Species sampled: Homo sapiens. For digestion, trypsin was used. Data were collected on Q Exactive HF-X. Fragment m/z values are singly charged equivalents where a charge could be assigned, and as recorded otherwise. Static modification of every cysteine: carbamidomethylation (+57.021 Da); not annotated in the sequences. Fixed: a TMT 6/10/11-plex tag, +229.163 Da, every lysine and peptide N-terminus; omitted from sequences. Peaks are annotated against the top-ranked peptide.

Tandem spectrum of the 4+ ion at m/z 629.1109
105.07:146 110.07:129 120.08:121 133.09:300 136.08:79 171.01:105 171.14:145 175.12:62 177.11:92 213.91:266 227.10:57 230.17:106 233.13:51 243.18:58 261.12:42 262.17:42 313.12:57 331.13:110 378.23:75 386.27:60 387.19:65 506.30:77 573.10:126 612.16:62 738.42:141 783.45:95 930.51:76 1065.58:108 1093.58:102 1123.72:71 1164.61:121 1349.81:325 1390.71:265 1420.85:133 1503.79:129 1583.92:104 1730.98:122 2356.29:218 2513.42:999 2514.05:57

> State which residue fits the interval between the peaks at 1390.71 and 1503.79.
The peaks are 113.08 apart, matching leucine or isoleucine (L/I) with residue mass 113.08.

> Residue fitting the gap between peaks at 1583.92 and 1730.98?
It works out to 147.06, which fits phenylalanine (F) (residue mass 147.07).

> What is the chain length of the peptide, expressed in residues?
16 residues.

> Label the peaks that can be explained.
175.12  y1 +R
1123.72  y7
1349.81  y9 +PE
1420.85  y10 +A
1583.92  y11 +Y
1730.98  y12 +F
386.27  b1 +R
262.17  b2 2+ +H
783.45  b4 +PY
930.51  b5 +F
1093.58  b6 +Y
1164.61  b7 +A
1390.71  b9 +PE
1503.79  b10 +L
506.30  b2-NH3
1065.58  a6
2513.42  precursor
110.07  H immonium
120.08  F immonium
136.08  Y immonium
230.17  intact tag

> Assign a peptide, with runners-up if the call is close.
RHPYFYAPELLFFAKR
Posterior probability: 99%
Next best: none